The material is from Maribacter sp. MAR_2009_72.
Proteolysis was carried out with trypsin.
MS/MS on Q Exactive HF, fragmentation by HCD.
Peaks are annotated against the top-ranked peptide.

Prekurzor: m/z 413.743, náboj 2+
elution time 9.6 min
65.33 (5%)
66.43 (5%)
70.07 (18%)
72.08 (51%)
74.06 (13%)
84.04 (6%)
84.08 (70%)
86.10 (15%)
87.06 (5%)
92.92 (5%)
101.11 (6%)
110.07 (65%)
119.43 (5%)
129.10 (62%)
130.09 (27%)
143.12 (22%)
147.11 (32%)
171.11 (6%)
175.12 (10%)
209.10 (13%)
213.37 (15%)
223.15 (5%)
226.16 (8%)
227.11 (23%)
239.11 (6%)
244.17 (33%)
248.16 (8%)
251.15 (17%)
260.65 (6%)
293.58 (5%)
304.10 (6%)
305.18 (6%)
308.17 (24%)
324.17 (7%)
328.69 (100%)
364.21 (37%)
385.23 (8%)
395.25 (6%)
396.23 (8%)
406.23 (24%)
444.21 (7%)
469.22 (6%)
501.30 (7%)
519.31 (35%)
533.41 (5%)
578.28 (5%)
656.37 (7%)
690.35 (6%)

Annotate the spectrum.
328.69 [y6 2+] | 84.08 [immonium K-NH3] | 110.07 [immonium H] | 129.10 [y1-H2O] | 72.08 [immonium V] | 364.21 [y7 2+] | 519.31 [y5] | 147.11 [y1] | 130.09 [y1-NH3] | 406.23 [y4] | 308.17 [b3] | 143.12 [a2] | 251.15 [internal-HL] | 86.10 [immonium L/I] | 74.06 [immonium T] | 209.10 [internal-AH] | 248.16 [y2] | 656.37 [y6] | 501.30 [y5-H2O] | 171.11 [b2] | 101.11 [immonium K] | 305.18 [y3] | 223.15 [internal-HL-CO]

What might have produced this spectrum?
1. VAHLTGTK (very high)

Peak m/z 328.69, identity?
m/z 328.69 is assigned as y6 2+, that is, the last 6 residues (HLTGTK), charge 2+.

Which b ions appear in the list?
b2 and b3.

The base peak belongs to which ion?
The ion observed at m/z 328.69 is y6 2+. It represents the last 6 residues (HLTGTK), charge 2+.

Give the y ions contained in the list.
y1, y2, y3, y4, y5, y6 and y7.